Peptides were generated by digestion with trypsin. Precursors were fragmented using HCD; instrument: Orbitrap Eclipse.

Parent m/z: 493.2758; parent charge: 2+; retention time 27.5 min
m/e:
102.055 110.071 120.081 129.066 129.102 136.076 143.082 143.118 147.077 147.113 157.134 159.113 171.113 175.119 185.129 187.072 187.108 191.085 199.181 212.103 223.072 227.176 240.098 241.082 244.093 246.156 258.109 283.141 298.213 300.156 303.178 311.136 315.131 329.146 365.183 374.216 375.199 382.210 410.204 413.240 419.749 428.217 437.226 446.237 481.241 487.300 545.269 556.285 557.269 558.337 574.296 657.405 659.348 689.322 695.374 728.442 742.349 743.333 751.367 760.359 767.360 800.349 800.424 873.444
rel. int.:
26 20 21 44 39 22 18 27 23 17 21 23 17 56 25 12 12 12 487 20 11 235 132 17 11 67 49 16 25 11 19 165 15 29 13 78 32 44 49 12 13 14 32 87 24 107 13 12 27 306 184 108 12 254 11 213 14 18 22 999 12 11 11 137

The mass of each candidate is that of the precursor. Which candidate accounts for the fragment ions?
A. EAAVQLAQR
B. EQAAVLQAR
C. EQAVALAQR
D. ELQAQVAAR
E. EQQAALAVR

Best fit: C
How many b and y ions match? 4 for A, 8 for B, 10 for C, 2 for D and 3 for E.

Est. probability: 99%
Fragment assignments: [(558.34, "y(5)"), (728.44, "y(7)"), (311.14, "b(3)-H2O"), (240.10, "b(2)-H2O"), (657.41, "y(6)"), (487.30, "y(4)"), (374.22, "y(3)"), (175.12, "y(1)"), (258.11, "b(2)"), (410.20, "b(4)-H2O"), (329.15, "b(3)"), (102.06, "a(1)"), (481.24, "b(5)-H2O"), (303.18, "y(2)"), (241.08, "b(2)-NH3"), (428.22, "b(4)")]
Likely co-fragmented peptide: LLADQAEAR/2 at m/z 493.77, with b(2) 227.18, y(2) 246.16, b(3) 298.21, y(3) 375.20, b(4) 413.24, y(4) 446.24, y(5) 574.30, y(6) 689.32, y(7) 760.36, y(8) 873.44